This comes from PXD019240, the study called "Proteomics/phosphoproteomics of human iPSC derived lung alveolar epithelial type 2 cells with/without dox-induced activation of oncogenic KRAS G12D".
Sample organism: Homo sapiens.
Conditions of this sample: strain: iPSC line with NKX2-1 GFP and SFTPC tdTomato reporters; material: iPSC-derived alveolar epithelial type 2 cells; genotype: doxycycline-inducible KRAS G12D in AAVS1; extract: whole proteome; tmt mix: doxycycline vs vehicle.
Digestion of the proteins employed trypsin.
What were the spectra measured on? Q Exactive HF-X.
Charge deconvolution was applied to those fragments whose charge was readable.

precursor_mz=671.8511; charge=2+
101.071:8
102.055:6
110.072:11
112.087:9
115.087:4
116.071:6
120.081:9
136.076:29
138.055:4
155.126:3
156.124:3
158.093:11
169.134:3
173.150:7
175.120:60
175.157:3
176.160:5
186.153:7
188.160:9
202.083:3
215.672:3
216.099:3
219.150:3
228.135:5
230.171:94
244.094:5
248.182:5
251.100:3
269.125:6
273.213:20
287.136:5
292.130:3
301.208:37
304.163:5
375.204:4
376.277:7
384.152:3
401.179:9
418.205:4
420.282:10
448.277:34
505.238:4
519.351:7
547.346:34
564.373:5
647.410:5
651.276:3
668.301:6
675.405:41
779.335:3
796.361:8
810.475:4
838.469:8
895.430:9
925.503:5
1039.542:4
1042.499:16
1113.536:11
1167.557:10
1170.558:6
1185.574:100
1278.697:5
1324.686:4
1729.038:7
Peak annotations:
101.071,Imm-Q
102.055,Imm-E
112.087,Imm-R-NH3
120.081,Imm-F
136.076,Imm-Y
158.093,y(1)-NH3+
175.120,y(1)+
202.083,internal-SN
216.099,internal-NE-CO
228.135,internal-VQ
230.171,intact tag
244.094,internal-NE
273.213,a(1)+
287.136,y(2)-NH3+
292.130,internal-QY
301.208,b(1)+
304.163,y(2)+
375.204,internal-FVQ
401.179,y(3)-NH3+
418.205,y(3)+
420.282,a(2)+
448.277,b(2)+
505.238,y(4)+
519.351,a(3)+
547.346,b(3)+
647.410,a(4)+
651.276,y(5)-NH3+
668.301,y(5)+
675.405,b(4)+
779.335,y(6)-NH3+
796.361,y(6)+
810.475,a(5)+
838.469,b(5)+
895.430,y(7)+
925.503,b(6)+
1039.542,b(7)+
1042.499,y(8)+
Best match: [TMT6plex]-AFVQYSNER (prob. 99%)
Chemical formula: C57[13C]4H92N15[15N]O18
Matched intensity: 69%
Backbone bonds with an ion: 8 of 8
Species: Homo sapiens
Neutral mass: 1341.688 Da
Order not shown by the fragments: none